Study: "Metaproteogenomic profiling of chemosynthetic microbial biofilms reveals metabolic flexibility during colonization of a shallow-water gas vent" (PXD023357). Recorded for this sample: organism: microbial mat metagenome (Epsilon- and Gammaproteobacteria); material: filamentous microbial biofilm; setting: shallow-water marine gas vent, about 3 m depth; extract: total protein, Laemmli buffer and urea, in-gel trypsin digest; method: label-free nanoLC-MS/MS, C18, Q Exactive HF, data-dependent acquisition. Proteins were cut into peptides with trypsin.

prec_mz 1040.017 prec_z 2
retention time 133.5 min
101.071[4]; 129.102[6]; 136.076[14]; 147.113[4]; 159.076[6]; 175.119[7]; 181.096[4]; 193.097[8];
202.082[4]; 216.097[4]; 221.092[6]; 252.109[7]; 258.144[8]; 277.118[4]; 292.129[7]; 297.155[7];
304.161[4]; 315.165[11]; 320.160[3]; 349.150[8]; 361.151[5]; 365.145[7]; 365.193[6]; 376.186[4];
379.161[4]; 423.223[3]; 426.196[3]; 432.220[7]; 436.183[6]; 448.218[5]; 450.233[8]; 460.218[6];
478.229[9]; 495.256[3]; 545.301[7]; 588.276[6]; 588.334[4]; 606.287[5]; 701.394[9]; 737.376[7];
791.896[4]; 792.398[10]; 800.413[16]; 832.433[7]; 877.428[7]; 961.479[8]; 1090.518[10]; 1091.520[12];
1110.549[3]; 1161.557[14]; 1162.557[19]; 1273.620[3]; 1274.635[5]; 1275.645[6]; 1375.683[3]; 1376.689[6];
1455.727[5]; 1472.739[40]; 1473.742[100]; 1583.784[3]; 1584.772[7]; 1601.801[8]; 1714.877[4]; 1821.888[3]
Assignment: SAVGYQPTLAREM[+15.9949]GALQDR, 0.99
Monoisotopic mass: 2078.0215 Da | Bonds covered: 10 of 18 | Order not shown by the fragments: S1-A2, R11-D18
Fragment annotation:
- imm. Q, 101.07
- imm. Y, 136.08
- b_2, 159.08
- y_1, 175.12
- int GY-CO, 193.10
- int GY, 221.09
- b_3, 258.14
- int YQ, 292.13
- b_4-H2O, 297.16
- b_4, 315.17
- int VGY, 320.16
- int GYQ, 349.15
- int VGYQ, 448.22
- a_5, 450.23
- b_5-H2O, 460.22
- b_5, 478.23
- b_6-H2O, 588.28
- b_6, 606.29
- y_13++, 737.38
- y_14-H2O++, 792.40
- y_9, 1091.52
- y_10, 1162.56
- y_11, 1275.65
- y_12, 1376.69
- y_13-H2O, 1455.73
- y_13, 1473.74
- y_14-H2O, 1583.78
- y_14-NH3, 1584.77
- y_14, 1601.80
- y_16, 1821.89